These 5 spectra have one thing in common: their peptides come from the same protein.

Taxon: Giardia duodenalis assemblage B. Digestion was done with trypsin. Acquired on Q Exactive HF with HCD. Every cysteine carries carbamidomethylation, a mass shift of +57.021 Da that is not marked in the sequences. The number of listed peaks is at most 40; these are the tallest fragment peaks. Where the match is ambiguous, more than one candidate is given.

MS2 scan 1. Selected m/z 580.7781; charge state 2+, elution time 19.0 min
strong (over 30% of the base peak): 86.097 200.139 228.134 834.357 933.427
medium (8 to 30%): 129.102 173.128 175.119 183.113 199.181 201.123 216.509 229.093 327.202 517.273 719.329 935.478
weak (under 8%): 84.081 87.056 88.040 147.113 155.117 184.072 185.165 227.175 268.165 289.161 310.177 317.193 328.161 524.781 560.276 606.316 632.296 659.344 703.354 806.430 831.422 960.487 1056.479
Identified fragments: 175.119 y1 +R; 317.193 y3 +AA; 517.273 y5 +AE; 632.296 y6 +D; 719.329 y7 +S; 834.357 y8 +D; 933.427 y9 +V; 228.134 b2 +NL; 327.202 b3 +V; 310.177 b3-NH3; 87.056 a1; 200.139 a2; 86.097 imm L/I; 88.040 imm D
Likeliest peptide: NLVDSDAEAAR
ID confidence: 99%
Lower-ranked matches: none in contention

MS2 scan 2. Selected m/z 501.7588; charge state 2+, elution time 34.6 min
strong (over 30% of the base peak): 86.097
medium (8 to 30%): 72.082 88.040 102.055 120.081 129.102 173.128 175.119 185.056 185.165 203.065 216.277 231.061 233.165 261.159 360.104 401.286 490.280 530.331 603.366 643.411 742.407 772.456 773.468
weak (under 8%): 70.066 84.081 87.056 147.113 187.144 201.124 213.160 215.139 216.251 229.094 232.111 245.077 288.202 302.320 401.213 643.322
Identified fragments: 175.119 y1 +R; 288.202 y2 +L; 401.286 y3 +L; 530.331 y4 +E; 643.411 y5 +I; 772.456 y6 +E; 231.061 b2 +DD; 360.104 b3 +E; 88.040 a1; 203.065 a2; 245.077 internal DE; 86.097 imm L/I; 102.055 imm E
Likeliest peptide: DDEIELLR
ID confidence: 99%
Lower-ranked matches: none in contention

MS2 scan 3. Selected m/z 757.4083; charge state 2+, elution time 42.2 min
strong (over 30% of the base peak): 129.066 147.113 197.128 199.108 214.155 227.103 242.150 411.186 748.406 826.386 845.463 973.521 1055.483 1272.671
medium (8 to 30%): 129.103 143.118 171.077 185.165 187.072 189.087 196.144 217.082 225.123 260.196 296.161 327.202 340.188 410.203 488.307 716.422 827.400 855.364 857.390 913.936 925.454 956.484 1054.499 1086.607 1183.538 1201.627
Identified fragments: 147.113 y1 +K; 260.196 y2 +L; 488.307 y4 +EV; 716.422 y6 +EV; 845.463 y7 +E; 973.521 y8 +Q; 1086.607 y9 +L; 1201.627 y10 +D; 1272.671 y11 +A; 242.150 b2 +QI; 129.103 y1-H2O; 956.484 y8-NH3; 225.123 b2-NH3; 296.161 b3-NH3; 410.203 b4-H2O; 411.186 b4-NH3; 214.155 a2; 748.406 parent-H2O++; 187.072 internal AD
Likeliest peptide: QIADLQEEVEVLK
ID confidence: 99%
Lower-ranked matches: none in contention
Likely co-fragmented peptide: TDPELTADELEEVCEAYRK (3+, m/z 756.68): 217.082 b2; 826.386 y6; 925.454 y7; 1054.499 y8; 1183.538 y9

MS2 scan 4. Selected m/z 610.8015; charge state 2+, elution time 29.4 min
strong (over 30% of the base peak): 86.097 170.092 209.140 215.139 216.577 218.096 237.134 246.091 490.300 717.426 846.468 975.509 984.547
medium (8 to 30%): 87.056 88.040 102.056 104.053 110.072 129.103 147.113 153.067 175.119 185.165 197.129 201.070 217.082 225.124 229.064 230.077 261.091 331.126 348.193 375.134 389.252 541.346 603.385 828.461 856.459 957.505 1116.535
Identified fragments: 175.119 y1 +R; 389.252 y3 +TL; 490.300 y4 +T; 603.385 y5 +I; 717.426 y6 +N; 846.468 y7 +E; 975.509 y8 +E; 246.091 b2 +NM; 375.134 b3 +E; 828.461 y7-H2O; 957.505 y8-H2O; 229.064 b2-NH3; 87.056 a1; 218.096 a2; 197.129 internal IT-H2O; 215.139 internal IT; 261.091 internal ME; 86.097 imm L/I; 102.056 imm E; 104.053 imm M
Likeliest peptide: NMEENITTLR
ID confidence: 99%
Lower-ranked matches: none in contention

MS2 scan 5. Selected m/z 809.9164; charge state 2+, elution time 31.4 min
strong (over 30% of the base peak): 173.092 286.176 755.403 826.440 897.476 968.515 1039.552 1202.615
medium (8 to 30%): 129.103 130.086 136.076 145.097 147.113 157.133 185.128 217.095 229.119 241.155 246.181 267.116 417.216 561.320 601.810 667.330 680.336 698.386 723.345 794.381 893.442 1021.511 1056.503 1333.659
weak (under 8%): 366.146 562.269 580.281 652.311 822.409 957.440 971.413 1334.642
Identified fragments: 147.113 y1 +K; 246.181 y2 +V; 561.320 y5 +TDV; 698.386 y6 +H; 755.403 y7 +G; 826.440 y8 +A; 897.476 y9 +A; 968.515 y10 +A; 1039.552 y11 +A; 1202.615 y12 +Y; 601.810 y12++; 1333.659 y13 +M; 667.330 y13++; 173.092 b2 +TA; 286.176 b3 +L; 417.216 b4 +M; 580.281 b5 +Y; 129.103 y1-H2O; 130.086 y1-NH3; 562.269 b5-H2O; 145.097 a2; 157.133 internal AL-CO; 185.128 internal AL; 366.146 internal MYA; 136.076 imm Y
Likeliest peptide: TALMYAAAAGHTDVVK
ID confidence: 99%
Lower-ranked matches: none in contention

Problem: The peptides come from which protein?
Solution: Axoneme-associated protein GASP-180 (QR46_0643, A0A132NZ22).